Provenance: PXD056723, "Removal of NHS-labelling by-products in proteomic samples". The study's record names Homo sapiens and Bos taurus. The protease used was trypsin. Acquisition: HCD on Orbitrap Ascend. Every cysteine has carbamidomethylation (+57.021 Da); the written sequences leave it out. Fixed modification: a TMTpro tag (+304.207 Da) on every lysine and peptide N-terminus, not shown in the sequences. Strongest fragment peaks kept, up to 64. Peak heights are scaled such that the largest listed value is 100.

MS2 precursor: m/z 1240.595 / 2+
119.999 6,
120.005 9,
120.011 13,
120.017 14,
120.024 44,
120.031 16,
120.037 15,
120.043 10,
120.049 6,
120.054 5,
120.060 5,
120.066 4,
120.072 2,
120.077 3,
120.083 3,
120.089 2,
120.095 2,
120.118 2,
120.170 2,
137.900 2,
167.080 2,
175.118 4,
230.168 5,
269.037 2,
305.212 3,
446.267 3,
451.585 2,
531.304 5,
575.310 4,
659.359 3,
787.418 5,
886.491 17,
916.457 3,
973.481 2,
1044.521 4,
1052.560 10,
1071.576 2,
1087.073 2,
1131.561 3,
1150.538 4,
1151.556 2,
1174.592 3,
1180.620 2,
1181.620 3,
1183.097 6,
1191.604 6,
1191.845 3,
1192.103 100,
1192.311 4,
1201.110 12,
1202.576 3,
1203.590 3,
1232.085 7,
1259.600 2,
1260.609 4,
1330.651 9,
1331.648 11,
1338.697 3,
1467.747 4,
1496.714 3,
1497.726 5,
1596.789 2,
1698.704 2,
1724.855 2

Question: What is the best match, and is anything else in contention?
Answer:
#1 PEQQEGASAGAPS[+79.9663]PTLELASR: 0.99

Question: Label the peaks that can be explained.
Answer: 175.12 y1, 305.21 cleaved tag, 446.27 y4, 531.30 b2, 575.31 y5, 659.36 b3, 787.42 b4, 886.49 y8, 916.46 b5, 973.48 b6, 1044.52 b7, 1052.56 y10-H3PO4, 1131.56 b8, 1150.54 y10, 1174.59 a9, 1180.62 y12-H3PO4, 1181.62 y12-H3PO4 iso1, 1191.60 precursor-H3PO4²⁺, 1202.58 b9, 1232.09 precursor-NH3²⁺, 1259.60 b10, 1260.61 y12-H2O, 1330.65 b11, 1331.65 b11 iso1, 1338.70 y14-H3PO4, 1496.71 b13-H3PO4, 1497.73 b13-H3PO4 iso1